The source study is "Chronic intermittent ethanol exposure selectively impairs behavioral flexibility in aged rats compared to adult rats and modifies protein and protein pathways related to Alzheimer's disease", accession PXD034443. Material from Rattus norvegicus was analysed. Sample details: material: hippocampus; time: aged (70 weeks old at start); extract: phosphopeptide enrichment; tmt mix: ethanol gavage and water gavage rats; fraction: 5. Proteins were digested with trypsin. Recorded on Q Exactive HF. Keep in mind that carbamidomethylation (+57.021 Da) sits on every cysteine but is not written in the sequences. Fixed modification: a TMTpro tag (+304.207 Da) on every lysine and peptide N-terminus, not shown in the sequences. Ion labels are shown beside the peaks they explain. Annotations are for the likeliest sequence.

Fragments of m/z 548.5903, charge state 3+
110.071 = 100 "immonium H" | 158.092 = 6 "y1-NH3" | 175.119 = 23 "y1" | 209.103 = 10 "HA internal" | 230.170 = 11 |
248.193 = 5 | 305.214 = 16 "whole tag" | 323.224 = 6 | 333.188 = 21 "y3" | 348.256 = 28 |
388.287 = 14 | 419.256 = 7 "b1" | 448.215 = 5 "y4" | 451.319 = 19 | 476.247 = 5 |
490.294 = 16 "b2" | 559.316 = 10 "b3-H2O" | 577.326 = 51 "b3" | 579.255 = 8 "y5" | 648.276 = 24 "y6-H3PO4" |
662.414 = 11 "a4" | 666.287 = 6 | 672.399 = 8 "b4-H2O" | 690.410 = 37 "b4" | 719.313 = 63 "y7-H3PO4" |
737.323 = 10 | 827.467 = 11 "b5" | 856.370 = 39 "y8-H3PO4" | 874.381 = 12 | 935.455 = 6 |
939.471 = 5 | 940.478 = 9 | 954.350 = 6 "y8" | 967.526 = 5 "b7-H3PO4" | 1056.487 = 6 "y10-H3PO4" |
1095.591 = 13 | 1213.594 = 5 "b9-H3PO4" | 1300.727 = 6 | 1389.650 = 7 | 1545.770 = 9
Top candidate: NASIHAS(+79.97)MDSAR (99%)
PTMs: phosphorylation on S7; Molecular formula: C57[13C]7H108N19[15N]2O25PS; Theoretical neutral mass: 1642.7459 Da; Error: +1.9 ppm; Backbone bonds with an ion: 9 of 11; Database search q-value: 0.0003; Source protein: Phospholipid phosphatase-related protein type 4 (Plppr4, Q7TMB7); Protein positions: 433-444; Measured neutral mass: 1642.749 Da; Order taken from the database: A6-S7, S10-A11